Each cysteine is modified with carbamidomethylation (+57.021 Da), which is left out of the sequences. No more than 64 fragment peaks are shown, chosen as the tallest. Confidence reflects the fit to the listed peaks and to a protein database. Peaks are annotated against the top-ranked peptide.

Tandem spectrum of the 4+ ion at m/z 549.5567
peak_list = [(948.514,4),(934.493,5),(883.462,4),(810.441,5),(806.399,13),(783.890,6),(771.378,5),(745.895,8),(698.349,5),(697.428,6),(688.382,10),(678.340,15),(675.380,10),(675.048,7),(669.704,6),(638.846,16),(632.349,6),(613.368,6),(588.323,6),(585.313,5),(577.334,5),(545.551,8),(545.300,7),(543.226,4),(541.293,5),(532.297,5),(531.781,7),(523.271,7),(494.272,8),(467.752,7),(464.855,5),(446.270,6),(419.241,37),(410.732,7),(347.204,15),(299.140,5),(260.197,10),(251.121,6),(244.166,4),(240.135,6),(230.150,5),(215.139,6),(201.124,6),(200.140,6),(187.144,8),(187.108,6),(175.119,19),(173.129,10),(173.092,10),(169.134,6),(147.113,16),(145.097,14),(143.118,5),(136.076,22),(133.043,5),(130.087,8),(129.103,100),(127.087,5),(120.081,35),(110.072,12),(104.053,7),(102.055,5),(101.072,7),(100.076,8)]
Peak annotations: y1 175.12, y3 419.24, y5 678.34, y6 806.40, y7 934.49, y7(2+) 467.75, y8(2+) 531.78, y9(2+) 588.32, y10(2+) 638.85, y11(2+) 688.38, y12(2+) 745.90, y15(3+) 632.35, y16(3+) 675.05, b2 173.09, b5 577.33, b7(2+) 410.73, y8-NH3(2+) 523.27, a2 145.10, precursor-NH3(4+) 545.30, VT-CO internal 173.13, TL-CO internal 187.14, VT internal 201.12, TL internal 215.14, TK internal 230.15, imm. Q 101.07, imm. F 120.08, imm. C(cam) 133.04, imm. Y 136.08, precursor-NH3(4+) isotope 545.55, y16(3+) isotope 675.38
Proposed peptide: ATKYLKDVTLQKQCVPFR (0.99)
Modified residues: only the fixed ones; Elemental formula: C99H163N27O27S; Calculated monoisotopic mass: 2194.1932 Da; Mass error: +2.0 ppm; Observed mass: 2194.198 Da; Order taken from the database: A1-T2, Y4-L5, C14-V15, P16-F17

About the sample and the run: The material is from Homo sapiens. Experimental condition: strain: K562; material: cytoplasmic fraction; extract: total protein; method: nanoLC-MS/MS Q Exactive Plus, data-dependent; fraction: unfractionated. Protease for the digest: trypsin. Fragmented by HCD.